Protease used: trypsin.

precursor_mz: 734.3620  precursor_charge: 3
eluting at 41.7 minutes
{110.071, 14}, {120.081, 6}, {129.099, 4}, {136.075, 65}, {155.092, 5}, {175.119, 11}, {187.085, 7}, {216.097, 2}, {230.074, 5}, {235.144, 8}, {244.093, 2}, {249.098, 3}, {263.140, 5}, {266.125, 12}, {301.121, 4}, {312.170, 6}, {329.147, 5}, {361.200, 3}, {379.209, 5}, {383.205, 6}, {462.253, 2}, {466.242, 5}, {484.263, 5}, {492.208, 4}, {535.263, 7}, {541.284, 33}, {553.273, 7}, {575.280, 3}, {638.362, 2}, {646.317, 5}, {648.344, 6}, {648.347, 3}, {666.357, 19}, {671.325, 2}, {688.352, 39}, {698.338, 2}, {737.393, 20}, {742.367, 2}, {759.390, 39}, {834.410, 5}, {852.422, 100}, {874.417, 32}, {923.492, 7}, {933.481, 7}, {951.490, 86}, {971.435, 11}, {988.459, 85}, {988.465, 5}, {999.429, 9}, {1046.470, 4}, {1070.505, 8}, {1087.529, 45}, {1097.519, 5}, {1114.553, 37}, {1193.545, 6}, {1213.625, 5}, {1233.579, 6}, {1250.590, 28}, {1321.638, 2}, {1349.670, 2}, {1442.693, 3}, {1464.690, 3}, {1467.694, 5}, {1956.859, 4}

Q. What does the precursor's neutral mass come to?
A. 2200.064 Da [(m/z − 1.00728) × 3].

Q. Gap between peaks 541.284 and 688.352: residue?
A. That is a gap of 147.068, so it matches phenylalanine (F) (residue mass 147.068).

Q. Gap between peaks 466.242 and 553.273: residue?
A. The spacing of 87.031 matches serine (S), whose residue mass is 87.032.

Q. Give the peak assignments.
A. H immonium 110.071, F immonium 120.081, Y immonium 136.075, y1 175.119, VY-28 internal 235.144, b2-17 249.098, VY internal 263.140, b2 266.125, VND internal 329.147, b3-18 361.200, b3 379.209, b4 466.242, y4 484.263, YVND internal 492.208, b5-18 535.263, y5 541.284, b5 553.273, a6 638.362, b6-18 648.347, b6 666.357, y6-17 671.325, y6 688.352, b7 737.393, y7-17 742.367, y7 759.390, b8-18 834.410, b8 852.422, y8 874.417, a9 923.492, b9-18 933.481, b9 951.490, y9-17 971.435, y9 988.459, y10-17 1070.505, y10 1087.529, b10-17 1097.519, b10 1114.553, b11 1213.625, y11 1250.590, y12 1349.670, b13 1442.693, y13 1464.690

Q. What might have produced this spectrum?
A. HQLSSLADVYVNDAFGTAHR (very strong)

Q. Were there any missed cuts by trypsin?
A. None present.

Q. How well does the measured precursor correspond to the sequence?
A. theoretical_mz=734.3627; error=-0.9 ppm.